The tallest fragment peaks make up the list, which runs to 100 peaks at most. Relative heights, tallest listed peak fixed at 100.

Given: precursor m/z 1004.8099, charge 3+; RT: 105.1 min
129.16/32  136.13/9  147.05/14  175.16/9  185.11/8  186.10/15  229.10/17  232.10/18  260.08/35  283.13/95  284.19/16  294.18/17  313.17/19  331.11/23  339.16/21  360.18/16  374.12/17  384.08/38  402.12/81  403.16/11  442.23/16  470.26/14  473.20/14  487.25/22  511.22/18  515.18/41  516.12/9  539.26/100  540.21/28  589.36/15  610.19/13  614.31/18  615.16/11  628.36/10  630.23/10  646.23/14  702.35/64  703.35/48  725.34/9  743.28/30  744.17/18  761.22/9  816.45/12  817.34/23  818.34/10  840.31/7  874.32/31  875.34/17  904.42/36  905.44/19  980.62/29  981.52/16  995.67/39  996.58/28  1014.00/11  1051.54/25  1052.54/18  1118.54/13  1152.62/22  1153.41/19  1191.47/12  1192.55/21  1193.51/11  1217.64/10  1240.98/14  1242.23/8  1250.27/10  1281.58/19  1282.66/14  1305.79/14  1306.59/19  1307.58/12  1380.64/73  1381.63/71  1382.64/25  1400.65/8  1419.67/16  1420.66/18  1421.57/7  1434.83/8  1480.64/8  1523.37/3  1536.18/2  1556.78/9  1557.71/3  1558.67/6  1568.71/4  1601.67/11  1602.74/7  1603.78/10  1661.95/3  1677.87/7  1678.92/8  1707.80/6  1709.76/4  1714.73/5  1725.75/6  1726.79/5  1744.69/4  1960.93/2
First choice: SGDAAIVEM[+15.9949]IPGKPM[+15.9949]CVETFSDYPPLGR, probability 90%; else SGDAAIVEMIP[+15.9949]GKPM[+15.9949]CVETFSDYPPLGR, probability 5%
Modifications: oxidation on M9 and oxidation on M15 | Mass error: +0.0 ppm | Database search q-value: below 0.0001
Identified fragments (top candidate): 136.13 imm(Y), 175.16 y(1), 232.10 y(2), 260.08 b(3), 313.17 b(4)-H2O, 331.11 b(4), 374.12 a(5), 384.08 b(5)-H2O, 402.12 b(5), 403.16 b(5) isotope, 442.23 y(4), 487.25 a(6), 515.18 b(6), 516.12 b(6) isotope, 539.26 y(5), 540.21 y(5) isotope, 614.31 b(7), 702.35 y(6), 725.34 b(8)-H2O, 743.28 b(8), 744.17 b(8) isotope, 817.34 y(7), 818.34 y(7) isotope, 904.42 y(8), 905.44 y(8) isotope, 1051.54 y(9), 1052.54 y(9) isotope, 1152.62 y(10), 1281.58 y(11), 1282.66 y(11) isotope, 1306.59 y(23)++, 1380.64 y(12), 1381.63 y(12) isotope, 1419.67 b(27)++, 1434.83 y(26)++, 1709.76 y(15)-H2O, 1714.73 b(17)-NH3

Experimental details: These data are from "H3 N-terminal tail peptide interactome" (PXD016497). Source species: Xenopus laevis. Streptavidin beads carrying biotinylated H3.3 tail peptides incubated with interphase or mitotic egg extracts, washed, on-bead trypsin/LysC digestion, C18 StageTip desalting; RSLCnano nanoLC coupled to an Orbitrap Fusion Tribrid; Sequest HF search (Proteome Discoverer). Experimental condition: material: egg extract; extract: biotinylated H3.3 N-terminal tail peptide pull-down, streptavidin beads. Proteolysis: trypsin. Acquired with HCD fragmentation. Fragment masses are of low resolution, good to about 0.5 m/z.